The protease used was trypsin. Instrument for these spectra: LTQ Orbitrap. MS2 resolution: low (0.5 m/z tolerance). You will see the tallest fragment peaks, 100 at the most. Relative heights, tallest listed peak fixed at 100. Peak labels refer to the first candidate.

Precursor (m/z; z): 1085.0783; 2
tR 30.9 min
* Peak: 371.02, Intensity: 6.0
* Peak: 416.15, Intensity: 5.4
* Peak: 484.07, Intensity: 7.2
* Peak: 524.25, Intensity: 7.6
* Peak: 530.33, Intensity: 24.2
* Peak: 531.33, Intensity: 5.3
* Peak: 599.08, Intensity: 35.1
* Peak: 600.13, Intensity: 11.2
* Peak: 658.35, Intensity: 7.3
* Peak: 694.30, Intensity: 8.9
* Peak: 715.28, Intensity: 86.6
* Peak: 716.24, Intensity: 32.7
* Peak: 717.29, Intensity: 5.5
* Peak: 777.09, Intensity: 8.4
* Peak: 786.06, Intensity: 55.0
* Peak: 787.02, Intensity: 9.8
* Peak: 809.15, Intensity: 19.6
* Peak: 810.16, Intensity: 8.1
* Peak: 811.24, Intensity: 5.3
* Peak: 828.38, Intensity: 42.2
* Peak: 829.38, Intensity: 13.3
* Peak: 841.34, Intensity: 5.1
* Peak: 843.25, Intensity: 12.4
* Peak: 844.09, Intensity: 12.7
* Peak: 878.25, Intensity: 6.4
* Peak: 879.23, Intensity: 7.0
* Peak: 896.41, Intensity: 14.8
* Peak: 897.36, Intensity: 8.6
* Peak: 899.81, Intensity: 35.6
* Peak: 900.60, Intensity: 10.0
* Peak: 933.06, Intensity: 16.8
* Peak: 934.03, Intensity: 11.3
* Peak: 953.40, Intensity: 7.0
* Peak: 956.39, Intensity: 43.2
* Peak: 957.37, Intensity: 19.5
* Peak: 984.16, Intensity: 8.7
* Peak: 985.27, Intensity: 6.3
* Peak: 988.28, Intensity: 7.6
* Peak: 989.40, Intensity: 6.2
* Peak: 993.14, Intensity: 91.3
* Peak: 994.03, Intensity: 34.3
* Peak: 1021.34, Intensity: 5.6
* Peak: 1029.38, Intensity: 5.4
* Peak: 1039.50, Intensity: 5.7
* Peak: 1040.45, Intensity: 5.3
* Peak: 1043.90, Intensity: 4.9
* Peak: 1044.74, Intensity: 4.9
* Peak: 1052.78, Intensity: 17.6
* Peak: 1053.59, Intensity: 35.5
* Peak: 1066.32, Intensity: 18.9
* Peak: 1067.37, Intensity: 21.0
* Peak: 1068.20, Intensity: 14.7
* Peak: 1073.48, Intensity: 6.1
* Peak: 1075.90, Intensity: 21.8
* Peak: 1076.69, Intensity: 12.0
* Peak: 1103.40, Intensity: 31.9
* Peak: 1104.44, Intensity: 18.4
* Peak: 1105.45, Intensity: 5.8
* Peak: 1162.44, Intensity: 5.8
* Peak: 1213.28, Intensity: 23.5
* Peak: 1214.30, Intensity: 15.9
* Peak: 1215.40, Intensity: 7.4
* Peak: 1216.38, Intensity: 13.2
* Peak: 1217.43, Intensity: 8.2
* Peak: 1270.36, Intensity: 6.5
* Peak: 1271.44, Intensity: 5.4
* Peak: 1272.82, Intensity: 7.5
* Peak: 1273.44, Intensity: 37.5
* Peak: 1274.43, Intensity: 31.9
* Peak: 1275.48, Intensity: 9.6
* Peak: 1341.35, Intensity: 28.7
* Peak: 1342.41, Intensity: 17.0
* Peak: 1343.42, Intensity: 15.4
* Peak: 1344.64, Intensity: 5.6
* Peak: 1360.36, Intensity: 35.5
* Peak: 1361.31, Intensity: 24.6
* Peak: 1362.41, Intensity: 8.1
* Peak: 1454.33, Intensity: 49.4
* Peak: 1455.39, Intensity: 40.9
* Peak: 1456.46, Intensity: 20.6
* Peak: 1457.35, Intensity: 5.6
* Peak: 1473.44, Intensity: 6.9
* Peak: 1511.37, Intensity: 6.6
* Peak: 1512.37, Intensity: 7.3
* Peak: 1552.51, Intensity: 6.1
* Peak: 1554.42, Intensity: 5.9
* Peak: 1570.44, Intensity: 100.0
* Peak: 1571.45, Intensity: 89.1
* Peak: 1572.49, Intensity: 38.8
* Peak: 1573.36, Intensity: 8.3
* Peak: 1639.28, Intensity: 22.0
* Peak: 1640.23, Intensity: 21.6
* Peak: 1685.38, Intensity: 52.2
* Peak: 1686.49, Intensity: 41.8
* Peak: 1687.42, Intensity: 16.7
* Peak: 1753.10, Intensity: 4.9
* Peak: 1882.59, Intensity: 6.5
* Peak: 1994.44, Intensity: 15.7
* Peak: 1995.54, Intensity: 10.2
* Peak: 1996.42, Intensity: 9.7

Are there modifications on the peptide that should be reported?
Yes. Mods: oxidation on M11.

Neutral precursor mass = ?
Subtract 1.00728 from the m/z and multiply the result by 2: 2168.142 Da.

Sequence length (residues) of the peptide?
A total of 20 residues.

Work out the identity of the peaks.
371.02 → b3
416.15 → y3
484.07 → b4
530.33 → y4
531.33 → y4 isotope
599.08 → b5
600.13 → b5 isotope
658.35 → y5
715.28 → y6
716.24 → y6 isotope
786.06 → y15 2+
809.15 → b7
810.16 → b7 isotope
828.38 → y7
829.38 → y7 isotope
843.25 → y16 2+
878.25 → b8-H2O
879.23 → b8-NH3
896.41 → b8
897.36 → b8 isotope
899.81 → y17 2+
953.40 → b9
956.39 → y9
957.37 → y9 isotope
993.14 → y18 2+
1066.32 → b10
1075.90 → p-H2O 2+
1103.40 → y10
1104.44 → y10 isotope
1213.28 → b11
1214.30 → b11 isotope
1216.38 → y11
1217.43 → y11 isotope
1270.36 → b12
1271.44 → b12 isotope
1273.44 → y12
1274.43 → y12 isotope
1341.35 → b13
1342.41 → b13 isotope
1360.36 → y13
1361.31 → y13 isotope
1454.33 → b14
1455.39 → b14 isotope
1473.44 → y14
1552.51 → y15-H2O
1570.44 → y15
1571.45 → y15 isotope
1685.38 → y16
1686.49 → y16 isotope

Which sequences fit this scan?
1) IAWIDPLSGLM[Oxidation]GALGQNQLR: very high, 99%

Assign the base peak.
The peak at m/z 1570.44 is assigned to y15, which represents the last 15 residues (PLSGLMGALGQNQLR), charge 1+.

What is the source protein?
ABC transporter substrate-binding protein (GJQ57_21355, A0A7X2HR80, Ralstonia pickettii), residues 34 to 53 (shared; other genes: 6).